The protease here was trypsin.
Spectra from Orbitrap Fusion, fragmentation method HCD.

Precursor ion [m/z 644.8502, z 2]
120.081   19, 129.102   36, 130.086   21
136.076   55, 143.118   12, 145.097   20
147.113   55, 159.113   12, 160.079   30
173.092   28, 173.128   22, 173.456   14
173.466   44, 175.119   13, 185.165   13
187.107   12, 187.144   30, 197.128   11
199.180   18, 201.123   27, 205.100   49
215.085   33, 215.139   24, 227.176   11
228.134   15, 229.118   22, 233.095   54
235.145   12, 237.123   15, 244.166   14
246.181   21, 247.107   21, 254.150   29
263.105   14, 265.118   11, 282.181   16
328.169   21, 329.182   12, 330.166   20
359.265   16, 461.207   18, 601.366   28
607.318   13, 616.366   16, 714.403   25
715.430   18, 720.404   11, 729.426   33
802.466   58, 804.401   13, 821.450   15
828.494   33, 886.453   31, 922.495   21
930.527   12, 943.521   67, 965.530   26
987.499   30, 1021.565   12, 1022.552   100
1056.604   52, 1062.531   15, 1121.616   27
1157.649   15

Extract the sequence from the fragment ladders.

The precursor sits at m/z 644.8502 with charge 2+, so the neutral mass is 1287.686 Da.

y ladder, read from the C-terminal end, beginning with water plus a proton (19.018):
y1 147.113: +128.095 = K
y2 246.181: +99.068 = V
y3 359.265: +113.084 = L/I
y5 601.366: +242.101 = possibly N + Q (order not shown)
y6 729.426: +128.060 = Q
y7 828.494: +99.068 = V
y8 943.521: +115.027 = D
y9 1056.604: +113.083 = L/I
y10 1157.649: +101.045 = T
From the final y ion to the full peptide (MH+): 131.04 = M

b series, N-terminal end first, starting from the mass of a proton (1.007):
b2 233.095: +232.088 = possibly M + T (order not shown)
b4 461.207: +228.112 = possibly D + L/I, or E + V, or M + P (order not shown)

So far the sequence reads MTLDVQ[242.101]LVK, with masses in place of the unread parts. Read L as L or I.

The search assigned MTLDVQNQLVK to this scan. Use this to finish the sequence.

242.101: NQ, 242.102 by calculation
Whole peptide: calculated 1287.686 Da, measured 1287.686.

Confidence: 0.99
Marked peaks: 147.113 [y1+]; 246.181 [y2+]; 359.265 [y3+]; 601.366 [y5+]; 729.426 [y6+]; 828.494 [y7+]; 943.521 [y8+]; 1056.604 [y9+]; 1157.649 [y10+]; 233.095 [b2+]; 461.207 [b4+]; 129.102 [y1-H2O+]; 130.086 [y1-NH3+]; 215.085 [b2-H2O+]; 328.169 [b3-H2O+]; 205.100 [a2+]; 330.166 [int. TLD]